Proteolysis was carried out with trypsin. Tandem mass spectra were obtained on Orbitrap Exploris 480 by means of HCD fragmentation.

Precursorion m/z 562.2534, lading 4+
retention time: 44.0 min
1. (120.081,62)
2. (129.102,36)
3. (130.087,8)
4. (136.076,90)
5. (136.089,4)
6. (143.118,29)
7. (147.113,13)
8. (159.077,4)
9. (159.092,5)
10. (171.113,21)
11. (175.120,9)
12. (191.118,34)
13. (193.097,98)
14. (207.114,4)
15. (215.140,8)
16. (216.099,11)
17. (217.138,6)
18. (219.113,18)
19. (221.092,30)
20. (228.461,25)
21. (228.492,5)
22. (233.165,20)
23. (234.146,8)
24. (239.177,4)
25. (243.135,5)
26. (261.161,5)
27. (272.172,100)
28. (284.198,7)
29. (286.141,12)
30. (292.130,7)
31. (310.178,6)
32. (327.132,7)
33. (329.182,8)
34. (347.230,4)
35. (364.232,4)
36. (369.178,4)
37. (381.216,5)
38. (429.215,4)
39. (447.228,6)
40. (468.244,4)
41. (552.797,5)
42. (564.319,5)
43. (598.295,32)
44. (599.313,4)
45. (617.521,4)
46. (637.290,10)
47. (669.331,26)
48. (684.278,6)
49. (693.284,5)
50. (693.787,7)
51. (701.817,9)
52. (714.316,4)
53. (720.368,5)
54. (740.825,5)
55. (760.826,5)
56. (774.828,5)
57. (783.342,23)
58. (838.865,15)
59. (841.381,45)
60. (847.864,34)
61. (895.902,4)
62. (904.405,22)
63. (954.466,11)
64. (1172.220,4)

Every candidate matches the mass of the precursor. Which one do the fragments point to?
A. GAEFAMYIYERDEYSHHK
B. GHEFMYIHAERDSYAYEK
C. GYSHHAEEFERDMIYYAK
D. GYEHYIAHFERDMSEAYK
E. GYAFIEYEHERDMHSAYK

E fits best. The counts of b and y ions that match are 1 for A, 2 for B, 4 for C, 4 for D and 11 for E.

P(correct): 99%
Fragment ions: 147.113: y1, 310.178: y2, 381.216: y3, 468.244: y4, 637.290: y10^2, 701.817: y11^2, 783.342: y12^2, 847.864: y13^2, 904.405: y14^2, 221.092: b2, 292.130: b3, 129.102: y1-18, 130.087: y1-17, 774.828: y12-17^2, 838.865: y13-18^2, 895.902: y14-17^2, 193.097: a2, 159.077: int(SA), 191.118: int(AF-28), 215.140: int(IE-28), 219.113: int(AF), 233.165: int(FI-28), 243.135: int(IE), 261.161: int(FI), 120.081: immonium F, 136.076: immonium Y
Further peaks fit a co-eluting peptide: GLLGDAPNDPR (2+), giving 171.113: b2, 175.120: y1, 272.172: y2, 284.198: b3, 598.295: y5, 669.331: y6, 841.381: y8, 954.466: y9